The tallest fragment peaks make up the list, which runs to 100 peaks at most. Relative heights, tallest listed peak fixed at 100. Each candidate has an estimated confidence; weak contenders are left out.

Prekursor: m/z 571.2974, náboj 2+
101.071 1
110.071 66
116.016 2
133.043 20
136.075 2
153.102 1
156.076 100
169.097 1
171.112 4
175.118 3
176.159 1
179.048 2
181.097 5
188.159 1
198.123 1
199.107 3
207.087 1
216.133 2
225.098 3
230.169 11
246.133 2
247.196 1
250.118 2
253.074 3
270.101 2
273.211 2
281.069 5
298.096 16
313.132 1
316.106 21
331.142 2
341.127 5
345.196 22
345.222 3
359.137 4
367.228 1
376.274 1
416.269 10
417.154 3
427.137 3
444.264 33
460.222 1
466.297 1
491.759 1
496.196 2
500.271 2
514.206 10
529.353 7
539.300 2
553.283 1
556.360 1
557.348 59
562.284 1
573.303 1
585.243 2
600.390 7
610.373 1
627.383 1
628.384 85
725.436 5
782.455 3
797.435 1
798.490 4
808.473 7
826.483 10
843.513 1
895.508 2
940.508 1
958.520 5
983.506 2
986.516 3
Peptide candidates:
  [TMT6plex]-DVLAPTC[Carbamidomethyl]H, 0.99
Elemental formula: C46[13C]4H81N12[15N]O15S
Calculated monoisotopic mass: 1140.5800 Da
Intensity explained: 88%
Cleavages seen: 7 of 7
Protein match: Tudor domain-containing protein (NEMVEDRAFT_v1g248415, A7T0X8)
Location: 136-143
Species: Nematostella vectensis
Precursor neutral mass: 1140.580 Da
Order not fixed by the main ion series: none
Assignments: 110.071 = immonium H; 133.043 = immonium C(cam); 156.076 = y(1); 169.097 = AP internal; 171.112 = PT-CO internal; 181.097 = PT-H2O internal; 199.107 = PT internal; 230.169 = whole tag; 298.096 = y(2)-H2O; 316.106 = y(2); 341.127 = PTC[Carbamidomethyl]-H2O internal; 345.196 = b(1); 359.137 = PTC[Carbamidomethyl] internal; 416.269 = a(2); 417.154 = y(3); 444.264 = b(2); 496.196 = y(4)-H2O; 514.206 = y(4); 529.353 = a(3); 557.348 = b(3); 562.284 = p-H2O^2+; 585.243 = y(5); 600.390 = a(4); 610.373 = b(4)-H2O; 628.384 = b(4); 725.436 = b(5); 798.490 = a(6); 808.473 = b(6)-H2O; 826.483 = b(6); 958.520 = a(7); 986.516 = b(7)

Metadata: Sampled organism(s): Nematostella vectensis. Conditions of this sample: material: decellularized mesoglea (extracellular matrix). Proteolysis: trypsin. The measurements were made on Q Exactive.